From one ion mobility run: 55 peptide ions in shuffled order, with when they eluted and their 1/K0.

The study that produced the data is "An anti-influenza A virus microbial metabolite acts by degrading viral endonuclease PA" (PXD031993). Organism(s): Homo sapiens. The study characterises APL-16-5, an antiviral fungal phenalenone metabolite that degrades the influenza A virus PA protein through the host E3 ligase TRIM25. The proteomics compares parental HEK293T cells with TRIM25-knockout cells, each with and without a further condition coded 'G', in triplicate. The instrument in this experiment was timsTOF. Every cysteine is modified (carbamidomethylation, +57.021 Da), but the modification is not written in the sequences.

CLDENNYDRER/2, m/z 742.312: 9.0 min, 1/K0 1.022
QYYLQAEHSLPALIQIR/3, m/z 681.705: 65.8 min, 1/K0 0.964
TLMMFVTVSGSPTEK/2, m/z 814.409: 63.6 min, 1/K0 1.081
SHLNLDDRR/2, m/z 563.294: 7.6 min, 1/K0 0.917
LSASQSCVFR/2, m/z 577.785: 24.2 min, 1/K0 0.883
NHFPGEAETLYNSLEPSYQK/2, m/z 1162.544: 51.7 min, 1/K0 1.268
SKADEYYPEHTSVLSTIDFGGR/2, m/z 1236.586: 50.6 min, 1/K0 1.317
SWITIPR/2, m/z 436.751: 49.3 min, 1/K0 0.788
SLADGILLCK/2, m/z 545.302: 50.7 min, 1/K0 0.887
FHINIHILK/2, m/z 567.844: 43.1 min, 1/K0 0.925
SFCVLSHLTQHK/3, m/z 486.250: 32.7 min, 1/K0 0.759
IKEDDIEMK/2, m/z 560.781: 14.4 min, 1/K0 0.904
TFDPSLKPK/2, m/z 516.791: 18.3 min, 1/K0 0.892
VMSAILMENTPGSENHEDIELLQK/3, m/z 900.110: 59.8 min, 1/K0 1.011
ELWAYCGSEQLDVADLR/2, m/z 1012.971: 68.4 min, 1/K0 1.198
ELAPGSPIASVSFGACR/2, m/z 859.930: 55.7 min, 1/K0 1.105
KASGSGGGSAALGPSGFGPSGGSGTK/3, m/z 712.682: 21.0 min, 1/K0 0.892
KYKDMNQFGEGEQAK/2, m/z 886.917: 10.1 min, 1/K0 1.083
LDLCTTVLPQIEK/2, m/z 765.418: 63.2 min, 1/K0 1.053
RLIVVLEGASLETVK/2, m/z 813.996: 55.5 min, 1/K0 1.104
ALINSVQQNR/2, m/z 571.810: 19.1 min, 1/K0 0.925
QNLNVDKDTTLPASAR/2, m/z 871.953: 23.0 min, 1/K0 1.107
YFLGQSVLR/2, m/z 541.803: 50.3 min, 1/K0 0.897
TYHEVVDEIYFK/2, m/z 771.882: 43.8 min, 1/K0 1.042
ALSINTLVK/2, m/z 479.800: 45.5 min, 1/K0 0.832
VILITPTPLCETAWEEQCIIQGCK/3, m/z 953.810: 80.9 min, 1/K0 1.134
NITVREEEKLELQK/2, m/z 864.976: 23.7 min, 1/K0 1.125
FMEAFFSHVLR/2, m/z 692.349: 69.5 min, 1/K0 1.052
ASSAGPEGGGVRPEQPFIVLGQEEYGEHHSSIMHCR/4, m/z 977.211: 45.0 min, 1/K0 1.124
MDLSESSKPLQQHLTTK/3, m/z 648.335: 28.0 min, 1/K0 0.916
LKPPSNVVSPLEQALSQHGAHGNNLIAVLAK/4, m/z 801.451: 69.0 min, 1/K0 1.033
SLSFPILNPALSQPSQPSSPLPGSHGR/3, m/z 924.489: 70.0 min, 1/K0 1.009
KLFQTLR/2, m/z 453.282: 20.8 min, 1/K0 0.836
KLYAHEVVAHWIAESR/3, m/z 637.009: 38.0 min, 1/K0 0.945
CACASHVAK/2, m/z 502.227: 3.9 min, 1/K0 0.860
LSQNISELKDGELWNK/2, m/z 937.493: 44.0 min, 1/K0 1.212
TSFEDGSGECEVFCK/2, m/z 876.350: 34.7 min, 1/K0 1.075
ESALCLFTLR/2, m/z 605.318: 68.8 min, 1/K0 0.912
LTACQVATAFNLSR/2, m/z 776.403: 59.5 min, 1/K0 1.022
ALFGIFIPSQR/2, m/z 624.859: 75.9 min, 1/K0 0.933
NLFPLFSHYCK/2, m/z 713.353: 59.0 min, 1/K0 1.028
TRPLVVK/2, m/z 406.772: 8.9 min, 1/K0 0.835
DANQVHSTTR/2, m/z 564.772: 6.4 min, 1/K0 0.890
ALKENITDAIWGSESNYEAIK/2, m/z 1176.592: 59.2 min, 1/K0 1.292
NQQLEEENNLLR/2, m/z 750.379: 32.2 min, 1/K0 1.016
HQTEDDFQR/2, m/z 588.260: 7.4 min, 1/K0 0.906
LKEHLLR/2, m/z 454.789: 8.8 min, 1/K0 0.840
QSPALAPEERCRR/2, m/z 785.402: 22.0 min, 1/K0 1.043
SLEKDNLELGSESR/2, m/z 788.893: 21.8 min, 1/K0 1.040
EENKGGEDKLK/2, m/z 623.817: 4.7 min, 1/K0 0.925
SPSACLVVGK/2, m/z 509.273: 22.4 min, 1/K0 0.843
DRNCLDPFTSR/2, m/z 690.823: 32.9 min, 1/K0 0.978
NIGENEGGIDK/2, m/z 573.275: 11.5 min, 1/K0 0.890
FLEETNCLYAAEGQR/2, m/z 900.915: 43.0 min, 1/K0 1.109
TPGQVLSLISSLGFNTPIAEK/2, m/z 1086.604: 88.6 min, 1/K0 1.244